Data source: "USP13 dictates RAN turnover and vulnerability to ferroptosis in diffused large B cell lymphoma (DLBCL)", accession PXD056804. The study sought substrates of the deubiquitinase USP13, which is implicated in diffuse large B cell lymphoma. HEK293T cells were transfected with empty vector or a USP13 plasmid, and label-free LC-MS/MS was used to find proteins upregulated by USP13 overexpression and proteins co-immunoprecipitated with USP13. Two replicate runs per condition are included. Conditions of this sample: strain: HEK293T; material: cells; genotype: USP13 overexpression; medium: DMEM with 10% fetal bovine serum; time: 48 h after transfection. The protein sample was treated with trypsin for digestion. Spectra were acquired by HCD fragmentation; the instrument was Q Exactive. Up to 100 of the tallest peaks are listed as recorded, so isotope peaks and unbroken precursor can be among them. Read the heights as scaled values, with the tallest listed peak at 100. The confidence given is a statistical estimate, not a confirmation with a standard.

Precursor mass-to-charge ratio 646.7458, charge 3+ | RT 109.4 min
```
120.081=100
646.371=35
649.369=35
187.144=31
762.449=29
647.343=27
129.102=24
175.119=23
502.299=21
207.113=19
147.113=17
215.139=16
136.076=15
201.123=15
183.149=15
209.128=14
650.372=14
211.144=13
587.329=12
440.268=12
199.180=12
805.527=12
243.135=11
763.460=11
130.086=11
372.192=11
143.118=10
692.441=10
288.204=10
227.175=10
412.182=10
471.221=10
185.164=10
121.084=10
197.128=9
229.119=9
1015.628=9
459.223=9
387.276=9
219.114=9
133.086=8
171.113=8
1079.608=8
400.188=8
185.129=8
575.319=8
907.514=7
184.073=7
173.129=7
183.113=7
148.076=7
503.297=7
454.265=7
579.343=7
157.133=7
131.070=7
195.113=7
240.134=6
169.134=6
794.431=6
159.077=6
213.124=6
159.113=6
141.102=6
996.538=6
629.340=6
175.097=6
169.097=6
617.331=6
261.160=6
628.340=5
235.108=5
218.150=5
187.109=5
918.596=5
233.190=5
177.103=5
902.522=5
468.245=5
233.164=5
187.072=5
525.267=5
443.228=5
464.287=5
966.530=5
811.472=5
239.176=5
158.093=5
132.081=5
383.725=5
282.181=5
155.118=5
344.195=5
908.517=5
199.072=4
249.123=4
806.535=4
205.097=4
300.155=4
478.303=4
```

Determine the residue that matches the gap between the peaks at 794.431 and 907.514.
The gap is 113.083, which matches leucine or isoleucine (L/I), residue mass 113.084.

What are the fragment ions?
* 147.113 = y1 +K
* 218.150 = y2 +A
* 478.303 = y4 +FL
* 579.343 = y5 +T
* 692.441 = y6 +L
* 805.527 = y7 +L
* 918.596 = y8 +L
* 211.144 = b2 +IP
* 794.431 = b8
* 907.514 = b9 +L
* 454.265 = b9^2
* 129.102 = y1-H2O
* 130.086 = y1-NH3
* 201.123 = y2-NH3
* 502.299 = b10-NH3^2
* 183.149 = a2
* 120.081 = Imm-F
* 121.084 = Imm-F iso1
* 806.535 = y7 iso1
* 908.517 = b9 iso1

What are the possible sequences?
1) IPPDTKAALLLLLTFLAK (high)

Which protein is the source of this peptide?
Importin-4 (IPO4, Q8TEX9), residues 1036 to 1053.

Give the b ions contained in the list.
b2, b8 and b9.

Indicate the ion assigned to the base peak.
Peak m/z 120.081 -> Imm-F: the immonium ion of phenylalanine.